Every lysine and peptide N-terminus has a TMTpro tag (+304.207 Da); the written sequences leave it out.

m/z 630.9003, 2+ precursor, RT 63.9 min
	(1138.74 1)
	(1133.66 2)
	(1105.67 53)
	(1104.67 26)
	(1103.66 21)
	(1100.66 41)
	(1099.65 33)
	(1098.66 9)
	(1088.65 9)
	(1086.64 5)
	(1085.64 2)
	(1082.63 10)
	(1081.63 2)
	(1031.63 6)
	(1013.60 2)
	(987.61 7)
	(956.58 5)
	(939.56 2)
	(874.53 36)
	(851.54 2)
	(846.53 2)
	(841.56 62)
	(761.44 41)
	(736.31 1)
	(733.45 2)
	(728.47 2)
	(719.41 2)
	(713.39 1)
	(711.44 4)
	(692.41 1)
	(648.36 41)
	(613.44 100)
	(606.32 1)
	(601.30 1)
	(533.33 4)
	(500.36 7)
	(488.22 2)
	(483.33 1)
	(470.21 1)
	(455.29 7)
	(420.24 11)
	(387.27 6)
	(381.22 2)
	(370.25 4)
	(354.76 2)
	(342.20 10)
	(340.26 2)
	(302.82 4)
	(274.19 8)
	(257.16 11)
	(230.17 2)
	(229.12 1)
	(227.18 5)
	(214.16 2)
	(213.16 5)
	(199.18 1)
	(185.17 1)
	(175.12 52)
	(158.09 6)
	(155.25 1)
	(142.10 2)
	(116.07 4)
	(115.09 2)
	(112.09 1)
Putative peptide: DIDILIVR - 0.99
Mods: only the fixed ones
Calculated mass: 1259.7774 Da
Precursor error: +6.9 ppm
Backbone bonds with an ion: 7 of 7
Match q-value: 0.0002
Protein match: Isocitrate dehydrogenase [NAD] subunit gamma 1, mitochondrial (Idh3g, P70404)
Precursor neutral mass: 1259.786 Da
Order not shown by the fragments: none
Ion assignments:
	(1138.74 1) (?)
	(1133.66 2) (?)
	(1105.67 53) (?)
	(1104.67 26) (?)
	(1103.66 21) (?)
	(1100.66 41) (?)
	(1099.65 33) (?)
	(1098.66 9) (?)
	(1088.65 9) (?)
	(1086.64 5) (?)
	(1085.64 2) (?)
	(1082.63 10) (?)
	(1081.63 2) (?)
	(1031.63 6) (?)
	(1013.60 2) (?)
	(987.61 7) (b6)
	(956.58 5) (?)
	(939.56 2) (?)
	(874.53 36) (b5)
	(851.54 2) (?)
	(846.53 2) (a5)
	(841.56 62) (y7)
	(761.44 41) (b4)
	(736.31 1) (?)
	(733.45 2) (a4)
	(728.47 2) (y6)
	(719.41 2) (?)
	(713.39 1) (?)
	(711.44 4) (y6-NH3)
	(692.41 1) (?)
	(648.36 41) (b3)
	(613.44 100) (y5)
	(606.32 1) (?)
	(601.30 1) (?)
	(533.33 4) (b2)
	(500.36 7) (y4)
	(488.22 2) (?)
	(483.33 1) (y4-NH3)
	(470.21 1) (?)
	(455.29 7) (int IDIL)
	(420.24 11) (b1)
	(387.27 6) (y3)
	(381.22 2) (?)
	(370.25 4) (y3-NH3)
	(354.76 2) (?)
	(342.20 10) (int IDI)
	(340.26 2) (int ILI)
	(302.82 4) (?)
	(274.19 8) (y2)
	(257.16 11) (y2-NH3)
	(230.17 2) (?)
	(229.12 1) (int ID)
	(227.18 5) (int IL)
	(214.16 2) (?)
	(213.16 5) (int IV)
	(199.18 1) (int IL-CO)
	(185.17 1) (int IV-CO)
	(175.12 52) (y1)
	(158.09 6) (y1-NH3)
	(155.25 1) (?)
	(142.10 2) (?)
	(116.07 4) (?)
	(115.09 2) (?)
	(112.09 1) (immonium R-NH3)

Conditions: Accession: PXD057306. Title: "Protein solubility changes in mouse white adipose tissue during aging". Origin (species): Mus musculus. Recorded for this sample: run type: fraction series; material: white adipose tissue; fraction: basic pH reverse phase fraction 34. Protease used: trypsin. Acquisition: HCD on Q Exactive HF.